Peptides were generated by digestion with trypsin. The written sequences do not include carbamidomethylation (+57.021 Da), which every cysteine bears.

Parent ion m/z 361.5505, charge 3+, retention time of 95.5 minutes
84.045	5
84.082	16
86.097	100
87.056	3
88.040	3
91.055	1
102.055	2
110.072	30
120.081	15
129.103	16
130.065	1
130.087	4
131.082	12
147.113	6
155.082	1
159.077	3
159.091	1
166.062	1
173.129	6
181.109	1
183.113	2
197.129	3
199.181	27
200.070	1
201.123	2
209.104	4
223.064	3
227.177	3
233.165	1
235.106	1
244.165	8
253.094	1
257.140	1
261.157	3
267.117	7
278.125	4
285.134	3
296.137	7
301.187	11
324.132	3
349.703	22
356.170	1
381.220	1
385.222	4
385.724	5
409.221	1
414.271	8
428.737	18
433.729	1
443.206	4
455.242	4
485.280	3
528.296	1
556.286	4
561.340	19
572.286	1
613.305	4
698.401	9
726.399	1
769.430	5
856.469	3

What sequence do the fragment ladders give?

Neutral mass 1081.630 Da (precursor m/z 361.5505, 3+).

From the C-terminus, the y series, with water plus one proton (19.018) as its origin:
y1 147.113: +128.095 = K
y2 244.165: +97.052 = P
y3 301.187: +57.022 = G
y4 414.271: +113.084 = L/I
y5 561.340: +147.069 = F
y6 698.401: +137.061 = H
y7 769.430: +71.029 = A
y8 856.469: +87.039 = S
Last y ion to MH+: 226.17 = possibly L/I + L/I

Combined: {226.17}SAHFLGPK. These steps give only the mass of each gap. Mass does not tell L from I, so L stands for either.

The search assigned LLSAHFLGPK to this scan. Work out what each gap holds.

226.17: LL, 226.168 by calculation
Whole peptide: calculated 1081.628 Da, measured 1081.630.

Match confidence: very strong
Peak assignments:
86.097	imm(L/I)
110.072	imm(H)
199.181	a2
349.703	y6^2
561.340	y5
428.737	y8^2
129.103	y1-H2O
84.082	imm(K-NH3)
120.081	imm(F)
131.082	internal SA-CO
301.187	y3
698.401	y6
414.271	y4
244.165	y2
296.137	internal SAH
173.129	internal LS-CO
147.113	y1
769.430	y7
130.087	y1-NH3
209.104	internal AH
385.222	y7^2
278.125	internal SAH-H2O
443.206	internal SAHF
455.242	internal HFLG
159.077	internal SA
856.469	y8
485.280	y9^2
285.134	internal HF
227.177	b2
201.123	internal LS
183.113	internal LS-H2O
181.109	internal AH-CO
257.140	internal HF-CO
409.221	internal LSAH
356.170	internal AHF
155.082	internal GP